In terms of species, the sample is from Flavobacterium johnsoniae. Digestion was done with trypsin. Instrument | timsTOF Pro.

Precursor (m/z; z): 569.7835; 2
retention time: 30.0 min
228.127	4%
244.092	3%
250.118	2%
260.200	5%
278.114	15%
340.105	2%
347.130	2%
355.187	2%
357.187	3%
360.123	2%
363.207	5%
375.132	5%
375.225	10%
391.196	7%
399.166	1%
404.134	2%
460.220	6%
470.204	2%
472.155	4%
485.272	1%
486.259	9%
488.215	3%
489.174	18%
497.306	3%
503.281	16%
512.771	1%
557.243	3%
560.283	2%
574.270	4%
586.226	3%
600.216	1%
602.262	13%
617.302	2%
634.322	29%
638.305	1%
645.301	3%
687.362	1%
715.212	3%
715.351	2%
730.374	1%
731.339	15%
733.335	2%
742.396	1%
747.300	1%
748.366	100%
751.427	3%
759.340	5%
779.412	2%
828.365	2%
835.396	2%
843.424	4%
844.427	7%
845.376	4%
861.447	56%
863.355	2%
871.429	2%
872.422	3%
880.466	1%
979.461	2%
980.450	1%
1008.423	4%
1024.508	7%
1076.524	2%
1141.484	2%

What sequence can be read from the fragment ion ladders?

The precursor, m/z 569.7835 with charge state 2+, has neutral mass 1137.552 Da.

The y-ion series, read from the C-terminus, with a start of 19.018 (water plus a proton):
y2 260.200: +241.182 = a mass that would fit K + L/I
y3 375.225: +115.025 = D
y4 503.281: +128.056 = Q
y5 634.322: +131.041 = M
y6 748.366: +114.044 = N
y7 861.447: +113.081 = L/I
y8 1024.508: +163.061 = Y
Intact peptide (MH+) less the final y ion: 114.05 = tentatively N, or G + G

b ladder from the N-terminus, baseline proton = 1.007:
b? 278.114: +277.107 = a mass that would fit N + Y
b? 391.196: +113.082 = L/I

So far the sequence reads [114.05 Da]YLNMQD[241.182 Da], with masses in place of the unread parts. Read L as L or I.

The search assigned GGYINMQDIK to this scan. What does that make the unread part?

- GG: calculated 114.043, observed 114.05
- IK: calculated 241.179, observed 241.182
The whole peptide comes to 1137.549 Da, against 1137.552 measured.

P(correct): 99%
Peak annotations:
- 260.200: y2 +IK
- 375.225: y3 +D
- 503.281: y4 +Q
- 634.322: y5 +M
- 748.366: y6 +N
- 861.447: y7 +I
- 1024.508: y8 +Y
- 278.114: b3 +GGY
- 391.196: b4 +I
- 485.272: y4-H2O
- 486.259: y4-NH3
- 617.302: y5-NH3
- 731.339: y6-NH3
- 843.424: y7-H2O
- 844.427: y7-NH3
- 488.215: b5-NH3
- 747.300: b7-NH3
- 250.118: a3
- 244.092: QD internal
- 375.132: MQD internal
- 489.174: NMQD internal